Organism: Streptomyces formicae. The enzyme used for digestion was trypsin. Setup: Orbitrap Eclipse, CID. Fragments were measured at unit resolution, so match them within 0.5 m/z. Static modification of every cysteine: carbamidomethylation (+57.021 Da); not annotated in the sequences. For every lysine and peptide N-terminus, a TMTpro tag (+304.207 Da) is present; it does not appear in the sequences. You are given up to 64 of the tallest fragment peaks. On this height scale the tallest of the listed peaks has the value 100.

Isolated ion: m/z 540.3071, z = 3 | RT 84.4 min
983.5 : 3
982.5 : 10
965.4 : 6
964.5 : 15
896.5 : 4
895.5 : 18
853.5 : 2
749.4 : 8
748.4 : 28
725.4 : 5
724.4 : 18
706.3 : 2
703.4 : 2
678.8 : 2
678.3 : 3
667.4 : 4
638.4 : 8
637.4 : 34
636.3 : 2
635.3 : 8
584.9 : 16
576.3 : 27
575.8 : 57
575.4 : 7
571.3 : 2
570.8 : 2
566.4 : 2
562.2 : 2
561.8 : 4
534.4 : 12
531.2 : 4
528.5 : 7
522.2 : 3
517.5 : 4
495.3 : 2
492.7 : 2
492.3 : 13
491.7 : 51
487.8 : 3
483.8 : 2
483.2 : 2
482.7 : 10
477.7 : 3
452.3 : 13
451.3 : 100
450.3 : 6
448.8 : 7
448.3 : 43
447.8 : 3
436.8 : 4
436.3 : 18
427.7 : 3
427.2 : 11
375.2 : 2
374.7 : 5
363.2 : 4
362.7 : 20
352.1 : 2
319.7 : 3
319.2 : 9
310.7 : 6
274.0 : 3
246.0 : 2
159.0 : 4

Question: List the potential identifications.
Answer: SGDALFSWK
Match confidence: confident

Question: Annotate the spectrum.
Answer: 319.2 = y2^2; 362.7 = y3^2; 374.7 = b5^2; 427.2 = y4-H2O^2; 436.3 = y4^2; 448.3 = b6^2; 451.3 = y1; 452.3 = y1 13C; 482.7 = b7-H2O^2; 491.7 = b7^2; 528.5 = y6^2; 534.4 = p-H2O^3; 575.8 = b8-H2O^2; 584.9 = b8^2; 635.3 = b4; 636.3 = b4 13C; 637.4 = y2; 638.4 = y2 13C; 724.4 = y3; 725.4 = y3 13C; 748.4 = b5; 749.4 = b5 13C; 853.5 = y4-H2O; 895.5 = b6; 896.5 = b6 13C; 964.5 = b7-H2O; 965.4 = b7-H2O 13C; 982.5 = b7; 983.5 = b7 13C

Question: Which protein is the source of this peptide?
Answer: PTS system, N-acetylglucosamine-specific IIA component (KY5_1119, A0A291Q3R2), residues 141 to 149.

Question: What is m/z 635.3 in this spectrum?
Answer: It is b4 at m/z 635.3: the first 4 residues (SGDA), charge 1+.